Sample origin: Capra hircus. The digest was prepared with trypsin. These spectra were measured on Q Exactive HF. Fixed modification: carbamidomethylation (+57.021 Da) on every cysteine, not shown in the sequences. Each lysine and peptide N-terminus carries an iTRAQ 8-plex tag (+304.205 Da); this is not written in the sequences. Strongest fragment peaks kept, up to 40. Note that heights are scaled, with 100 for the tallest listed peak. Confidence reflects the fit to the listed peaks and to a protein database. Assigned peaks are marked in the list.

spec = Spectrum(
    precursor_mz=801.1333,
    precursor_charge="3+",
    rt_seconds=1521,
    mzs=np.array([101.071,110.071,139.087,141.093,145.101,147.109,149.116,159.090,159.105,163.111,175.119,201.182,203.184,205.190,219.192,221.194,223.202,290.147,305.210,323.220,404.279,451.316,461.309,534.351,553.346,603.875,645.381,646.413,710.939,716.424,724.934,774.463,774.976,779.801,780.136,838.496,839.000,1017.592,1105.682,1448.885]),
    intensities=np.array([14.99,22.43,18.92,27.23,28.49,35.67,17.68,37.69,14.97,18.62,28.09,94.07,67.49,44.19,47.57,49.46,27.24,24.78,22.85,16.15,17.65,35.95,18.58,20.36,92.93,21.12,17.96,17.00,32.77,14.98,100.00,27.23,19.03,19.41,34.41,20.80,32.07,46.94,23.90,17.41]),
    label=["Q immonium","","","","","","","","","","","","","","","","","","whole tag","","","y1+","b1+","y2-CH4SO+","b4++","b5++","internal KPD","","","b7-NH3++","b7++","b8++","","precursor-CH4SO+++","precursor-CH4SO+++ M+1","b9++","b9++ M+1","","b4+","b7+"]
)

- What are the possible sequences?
  RKPDTIEVQQM(+15.99)K
P(correct): 99%
Runners-up: nothing close

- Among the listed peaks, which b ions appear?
  b1, b4, b5, b7, b8 and b9.

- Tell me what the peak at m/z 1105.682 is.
  Assignment for m/z 1105.682: b4+, i.e. the first 4 residues (RKPD), charge 1+.

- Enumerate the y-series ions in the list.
  y1.

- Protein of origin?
  Moesin (MSN, A0A452EEE2), residues 384 to 395 (shared; other genes: 7).